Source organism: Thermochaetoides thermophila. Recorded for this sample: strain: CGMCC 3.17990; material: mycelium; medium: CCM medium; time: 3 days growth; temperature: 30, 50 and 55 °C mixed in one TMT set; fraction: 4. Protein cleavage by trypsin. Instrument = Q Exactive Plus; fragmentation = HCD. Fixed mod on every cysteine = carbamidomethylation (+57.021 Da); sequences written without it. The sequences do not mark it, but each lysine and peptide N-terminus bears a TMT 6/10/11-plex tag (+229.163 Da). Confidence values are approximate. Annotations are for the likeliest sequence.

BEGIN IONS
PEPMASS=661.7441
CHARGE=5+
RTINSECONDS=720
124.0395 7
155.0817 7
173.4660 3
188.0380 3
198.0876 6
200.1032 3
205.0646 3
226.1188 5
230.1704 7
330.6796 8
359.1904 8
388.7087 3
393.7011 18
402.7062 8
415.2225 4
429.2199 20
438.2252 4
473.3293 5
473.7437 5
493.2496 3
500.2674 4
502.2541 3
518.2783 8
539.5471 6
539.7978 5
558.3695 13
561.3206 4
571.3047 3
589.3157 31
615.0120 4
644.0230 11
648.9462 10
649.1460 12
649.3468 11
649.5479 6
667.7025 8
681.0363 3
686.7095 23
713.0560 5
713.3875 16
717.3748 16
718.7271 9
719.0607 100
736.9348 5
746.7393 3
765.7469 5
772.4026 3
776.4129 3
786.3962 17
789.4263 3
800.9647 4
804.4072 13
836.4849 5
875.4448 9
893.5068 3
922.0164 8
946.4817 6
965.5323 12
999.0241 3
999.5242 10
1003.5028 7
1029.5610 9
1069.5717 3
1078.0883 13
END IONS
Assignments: {"y2": 473.3293, "y5 2+": 558.3695, "y8 2+": 736.9348, "y9 2+": 800.9647, "y10 2+": 836.4849, "y11 2+": 893.5068, "y12 2+": 922.0164, "y12 3+": 615.0120, "y13 2+": 965.5323, "y13 3+": 644.0230, "y14 3+": 667.7025, "y15 2+": 1029.5610, "y15 3+": 686.7095, "y16 2+": 1078.0883, "y16 3+": 719.0607, "b4": 518.2783, "b5": 589.3157, "b7": 717.3748, "b8": 804.4072, "b9": 875.4448, "b10": 946.4817, "b11": 1003.5028, "y16-NH3 2+": 1069.5717, "b4-H2O": 500.2674, "b5-H2O": 571.3047, "b8-H2O": 786.3962, "a5": 561.3206, "a8": 776.4129, "precursor-CH4SO 5+": 648.9462, "int. PG": 155.0817, "int. AQ": 200.1032, "int. GM[+15.9949]": 205.0646, "int. PGA": 226.1188, "intact tag": 230.1704, "precursor-CH4SO 5+ iso1": 649.1460, "precursor-CH4SO 5+ iso2": 649.3468, "precursor-CH4SO 5+ iso3": 649.5479}
Suggested sequence: GGSSAAGSAAGM[+15.9949]PGASGNAQNQDKERPK 99%
Calculated monoisotopic mass: 3303.6835 Da
Precursor error: +0.2 ppm
Share of listed intensity explained: 70%
From protein: Sm domain-containing protein (CTHT_0011670, G0S0Y4)
Organism: Chaetomium thermophilum
Neutral mass: 3303.684 Da
Order not fixed by the main ion series: G1-S4, A6-G7, N21-D23, K24-R26, P27-K28